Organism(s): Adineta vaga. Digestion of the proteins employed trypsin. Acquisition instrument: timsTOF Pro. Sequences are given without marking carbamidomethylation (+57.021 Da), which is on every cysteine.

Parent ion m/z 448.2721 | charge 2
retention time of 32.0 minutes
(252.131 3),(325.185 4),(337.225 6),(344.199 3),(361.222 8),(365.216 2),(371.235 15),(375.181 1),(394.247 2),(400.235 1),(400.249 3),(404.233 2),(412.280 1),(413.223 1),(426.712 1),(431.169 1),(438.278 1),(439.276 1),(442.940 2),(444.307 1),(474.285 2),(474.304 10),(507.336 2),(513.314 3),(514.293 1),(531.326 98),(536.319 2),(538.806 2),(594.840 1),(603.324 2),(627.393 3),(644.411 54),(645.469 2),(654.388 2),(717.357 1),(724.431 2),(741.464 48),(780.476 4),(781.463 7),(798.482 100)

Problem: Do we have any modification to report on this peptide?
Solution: No, there is none to report.

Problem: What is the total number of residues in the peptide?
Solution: Residues: 9.

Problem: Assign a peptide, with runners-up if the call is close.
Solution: {"PGPIGIVSR": "99%"}

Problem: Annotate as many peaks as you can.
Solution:
mz,ion
361.22,y3+
474.30,y4+
531.33,y5+
644.41,y6+
741.46,y7+
371.24,y7++
798.48,y8+
252.13,b3+
365.22,b4+
513.31,y5-H2O+
514.29,y5-NH3+
724.43,y7-NH3+
780.48,y8-H2O+
781.46,y8-NH3+
404.23,b5-H2O+
337.23,a4+
325.19,int(GPIG)

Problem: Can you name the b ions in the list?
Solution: b3 and b4.